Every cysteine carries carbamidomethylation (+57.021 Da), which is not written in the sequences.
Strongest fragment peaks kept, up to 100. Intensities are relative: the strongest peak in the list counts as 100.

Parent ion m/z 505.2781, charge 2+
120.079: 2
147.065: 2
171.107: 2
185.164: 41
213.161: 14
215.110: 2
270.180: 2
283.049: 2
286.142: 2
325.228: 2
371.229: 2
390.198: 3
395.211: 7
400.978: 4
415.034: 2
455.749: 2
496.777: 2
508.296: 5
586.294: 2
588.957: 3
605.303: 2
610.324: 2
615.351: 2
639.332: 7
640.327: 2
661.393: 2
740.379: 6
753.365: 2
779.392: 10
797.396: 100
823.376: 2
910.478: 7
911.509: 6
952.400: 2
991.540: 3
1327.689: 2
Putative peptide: VIGTMLGYR (0.99)
Modified residues: none | Calculated mass: 1008.5426 Da | Cleavages seen: 6 of 8 | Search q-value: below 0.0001 | Neutral mass: 1008.542 Da | Stretches of unproven order: G7-R9
Fragment assignments: 185.164 a2+, 213.161 b2+, 270.180 b3+, 371.229 b4+, 390.198 y7-H2O++, 395.211 y3+, 455.749 y8++, 508.296 y4+, 615.351 b6+, 639.332 y5+, 740.379 y6+, 779.392 y7-H2O+, 797.396 y7+, 910.478 y8+

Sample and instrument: Proteins were subjected to digestion with trypsin. The data come from TripleTOF 6600+.